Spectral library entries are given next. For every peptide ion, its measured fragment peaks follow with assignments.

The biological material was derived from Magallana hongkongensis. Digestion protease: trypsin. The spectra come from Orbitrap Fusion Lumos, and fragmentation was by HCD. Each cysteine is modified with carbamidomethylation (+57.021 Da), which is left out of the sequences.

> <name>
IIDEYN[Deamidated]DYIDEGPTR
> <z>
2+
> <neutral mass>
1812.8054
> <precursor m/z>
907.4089
M/Z  Abund  Ion
1700.717  6  y14
1587.642  100  y13
1472.616  23  y12
1454.611  6  y12-H2O
1343.575  59  y11
1334.660  10
1188.549  9
1180.511  79  y10
1160.685  6
1106.520  7
1065.484  43  y9
1043.470  6
950.455  46  y8
898.370  7
862.895  7
838.380  6
820.304  6
797.371  6
794.373  15
793.381  7
787.393  38  y7
778.370  6
705.329  8
703.401  6
688.308  7
674.310  41  y6
559.283  53  y5
521.226  8  int IDEY
476.216  7
471.245  7  b4
466.273  7
430.241  37  y4
408.138  11  int DEY
394.124  10  int YN[Deamidated]D
390.129  6  int DEY-H2O
373.221  8  y3
361.190  7
358.160  12  int IDE
346.216  6
342.202  19  b3
327.129  6
309.191  7
276.191  8
268.166  6
245.077  22  int DE
240.134  10
231.098  6
229.118  7  int ID
227.175  26  b2
227.101  6
217.082  9  int DE-CO
212.139  9
212.103  10
210.025  22
204.086  9
201.123  6  int ID-CO
199.180  68  a2
199.108  6  int PT
195.112  13
186.076  8
178.230  36
175.119  12  y1
169.097  10
155.082  6  int GP
//
Assignment confidence: near certain, 99%